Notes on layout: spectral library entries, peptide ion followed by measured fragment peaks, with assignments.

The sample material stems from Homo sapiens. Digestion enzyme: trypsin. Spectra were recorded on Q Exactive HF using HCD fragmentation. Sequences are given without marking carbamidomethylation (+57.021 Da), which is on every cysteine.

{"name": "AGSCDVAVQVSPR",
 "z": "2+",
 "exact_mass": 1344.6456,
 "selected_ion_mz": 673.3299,
 "ions": [[120.081,93],[129.066,7,"b2"],[129.102,33],[130.086,17],[133.043,12,"imm. C(cam)"],[136.076,5],[143.082,11],[147.113,27],[160.043,4],[173.129,11],[175.119,43,"y1"],[176.107,8],[178.053,14],[186.124,5],[200.140,4],[204.134,14],[210.025,14],[213.087,4],[215.114,6],[216.098,5,"b3"],[218.150,4],[221.129,12],[226.119,4],[231.113,6],[236.041,7],[239.114,9],[242.150,4],[245.128,5],[248.070,7],[249.124,8],[252.036,4],[255.145,7,"y2-NH3"],[262.139,9],[262.151,25],[272.088,4],[272.172,19,"y2"],[276.065,11],[290.148,8],[304.015,4],[333.176,8],[338.182,5],[342.177,4,"y3-NH3"],[351.203,14],[358.118,5,"b4-H2O"],[359.204,35,"y3"],[363.097,11,"int SCD"],[375.133,6,"int CDV"],[382.135,8],[400.209,6],[404.214,9],[409.214,17],[413.145,14],[420.119,5,"int GSCD"],[446.174,4,"int CDVA"],[458.272,17,"y4"],[466.230,4],[473.145,10,"b5-H2O"],[491.156,14,"b5"],[498.708,5],[500.267,5],[509.272,12],[514.704,4],[515.194,4],[532.273,5],[544.218,5],[545.198,4],[552.794,10],[569.303,4,"y5-NH3"],[572.213,9,"b6-H2O"],[579.315,4],[586.331,46,"y5"],[590.225,5,"b6"],[593.719,5],[596.351,5],[655.307,10],[661.260,6,"b7"],[664.363,6],[664.853,8],[680.362,10],[685.399,47,"y6"],[690.253,4],[710.390,4],[724.272,5],[756.436,100,"y7"],[781.398,6],[817.419,5],[827.283,22],[855.504,32,"y8"],[882.445,6],[948.441,5],[956.327,21],[965.321,4],[967.532,6],[970.532,37,"y9"],[995.525,9],[1017.538,4],[1057.375,23],[1130.561,8,"y10"],[1142.596,5],[1204.444,5]]}
Posterior probability: 99%

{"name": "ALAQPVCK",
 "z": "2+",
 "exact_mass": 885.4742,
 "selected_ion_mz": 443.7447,
 "ions": [[120.081,19],[128.987,3],[129.066,4],[129.102,19,"y1-H2O"],[130.086,11,"y1-NH3"],[133.043,8,"imm. C(cam)"],[147.113,13,"y1"],[155.082,1],[156.077,4],[157.134,100,"a2"],[158.069,2],[166.050,3],[167.082,2],[169.134,9,"int PV-CO"],[172.109,2,"int AQ-CO"],[181.097,2],[183.076,10],[183.150,1],[185.129,55,"b2"],[186.064,1],[195.077,3],[195.113,1],[197.129,7,"int PV"],[199.107,2],[200.103,21,"int AQ"],[206.138,2],[208.108,2],[209.092,3],[211.144,2],[212.103,5],[213.087,2],[216.134,2],[220.119,3],[221.103,6],[226.119,2,"int QP"],[227.103,1],[230.114,2],[233.165,1],[240.098,2],[241.081,1],[248.114,3],[249.098,7],[252.136,3,"y4++"],[253.082,1],[254.125,6],[256.166,8,"b3"],[258.145,1],[260.107,2,"int VC"],[262.089,2],[266.125,1],[266.162,5],[271.122,2],[272.106,3],[273.192,3],[276.087,4],[284.033,1],[284.172,7],[289.133,9,"y2-H2O"],[290.117,6,"y2-NH3"],[297.155,3,"int AQP"],[304.010,2],[307.143,65,"y2"],[307.159,5],[311.116,2],[313.186,2,"int LAQ"],[317.606,1],[325.187,2,"int QPV"],[329.164,3],[331.603,2],[334.657,1],[341.182,1],[357.159,20,"int PVC"],[368.230,2],[375.120,2],[375.170,5],[377.193,1],[382.127,1],[386.626,2],[394.221,3],[395.202,5],[396.228,1,"int AQPV"],[400.231,2],[406.212,8,"y3"],[416.196,3],[430.637,1],[431.137,1],[485.251,3,"y4-H2O"],[495.163,1],[497.250,2],[502.252,1],[503.265,100,"y4"],[525.315,1],[556.256,2],[613.313,10],[614.297,19,"y5-NH3"],[631.325,2,"y5"],[667.323,2],[672.382,1],[685.334,2,"y6-NH3"],[702.360,29,"y6"]]}
Posterior probability: 99%

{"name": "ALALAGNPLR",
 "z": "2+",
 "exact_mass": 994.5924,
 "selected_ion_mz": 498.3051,
 "ions": [[120.081,36],[125.071,4],[128.070,4],[129.066,5],[129.102,54],[130.065,7],[130.086,25],[133.043,4],[135.047,32],[136.076,17],[143.082,11],[143.118,14],[146.064,44],[147.113,38],[157.134,41,"a2"],[159.092,7],[160.043,7],[171.113,5],[173.129,100],[175.119,22,"y1"],[176.020,5],[178.053,21],[183.113,4],[183.149,7],[185.129,37,"b2"],[185.165,7],[187.144,9],[197.129,4],[199.181,6],[201.124,21],[203.103,8],[205.934,5],[205.957,4],[210.025,35],[211.144,7],[212.103,4],[215.139,7],[216.098,7],[220.926,13],[225.196,4],[226.155,8],[231.097,4],[235.119,7],[237.135,4],[240.134,4],[241.081,5],[244.166,49],[245.128,5],[246.181,5],[256.166,26,"b3"],[260.197,16],[262.139,5],[265.960,5],[283.628,5],[304.023,4],[319.161,14],[329.181,6],[331.971,4],[357.097,4],[357.249,6],[368.229,6,"y3-NH3"],[371.219,5],[375.223,4],[382.110,5],[385.255,4,"y3"],[389.254,4],[404.176,7],[435.272,4],[440.280,6],[452.702,13],[459.266,5],[466.230,17],[476.275,9],[495.196,7],[527.166,8],[556.321,25,"y5"],[572.349,5],[579.314,10],[589.354,6],[625.412,4],[627.357,41,"y6"],[633.298,4],[649.401,5],[655.321,5],[670.286,5],[675.361,7],[680.361,11],[740.441,19,"y7"],[764.429,10],[770.349,10],[776.388,6],[777.380,9],[785.257,4],[794.403,29],[807.344,5],[811.479,29,"y8"],[824.402,5],[851.437,19],[883.428,4],[904.396,4]]}
Posterior probability: 99%